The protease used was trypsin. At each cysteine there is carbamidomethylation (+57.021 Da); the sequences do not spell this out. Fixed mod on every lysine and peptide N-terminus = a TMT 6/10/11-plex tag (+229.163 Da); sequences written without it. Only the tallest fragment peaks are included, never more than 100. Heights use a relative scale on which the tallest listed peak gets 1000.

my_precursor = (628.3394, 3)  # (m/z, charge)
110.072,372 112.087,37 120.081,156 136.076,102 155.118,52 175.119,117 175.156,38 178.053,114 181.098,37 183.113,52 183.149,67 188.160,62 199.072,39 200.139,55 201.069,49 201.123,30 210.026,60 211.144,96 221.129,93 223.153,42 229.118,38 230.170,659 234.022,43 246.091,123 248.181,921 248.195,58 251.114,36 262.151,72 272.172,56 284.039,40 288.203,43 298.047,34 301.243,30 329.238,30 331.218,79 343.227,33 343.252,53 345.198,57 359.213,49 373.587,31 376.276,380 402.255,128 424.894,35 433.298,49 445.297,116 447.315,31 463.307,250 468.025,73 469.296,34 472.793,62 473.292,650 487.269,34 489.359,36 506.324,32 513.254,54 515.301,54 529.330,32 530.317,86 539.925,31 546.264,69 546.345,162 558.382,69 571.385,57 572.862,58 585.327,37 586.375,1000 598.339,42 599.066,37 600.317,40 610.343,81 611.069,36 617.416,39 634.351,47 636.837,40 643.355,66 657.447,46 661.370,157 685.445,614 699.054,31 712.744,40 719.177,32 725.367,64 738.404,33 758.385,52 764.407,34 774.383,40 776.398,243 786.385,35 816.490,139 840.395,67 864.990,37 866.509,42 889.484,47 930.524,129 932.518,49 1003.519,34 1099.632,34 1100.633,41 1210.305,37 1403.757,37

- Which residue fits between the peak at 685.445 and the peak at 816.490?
  The spacing comes out at 131.045. That corresponds to methionine (M), residue mass 131.040.

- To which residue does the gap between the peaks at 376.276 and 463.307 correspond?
  With a residue mass of 87.032, serine (S) matches the gap of 87.031.

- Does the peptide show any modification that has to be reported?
  Yes. Mods: oxidation on M11.

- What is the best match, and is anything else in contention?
  1) TAALVMNIDDM[Oxidation]SK (confident)

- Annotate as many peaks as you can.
  - y1, 376.276
- y2, 463.307
- y3, 610.343
- y4, 725.367
- y5, 840.395
- b1, 331.218
- b2, 402.255
- b3, 473.292
- b4, 586.375
- b5, 685.445
- b6, 816.490
- b7, 930.524
- y2-18^2, 223.153
- y3-64, 546.345
- y4-64, 661.370
- y5-64, 776.398
- y6-64, 889.484
- y7-64, 1003.519
- a3, 445.297
- a4, 558.382
- a5, 657.447
- intact tag, 230.170

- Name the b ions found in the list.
  b1, b2, b3, b4, b5, b6 and b7.

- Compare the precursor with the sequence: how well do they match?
  That is an error of +1.0 ppm, since the calculated m/z is 628.3388.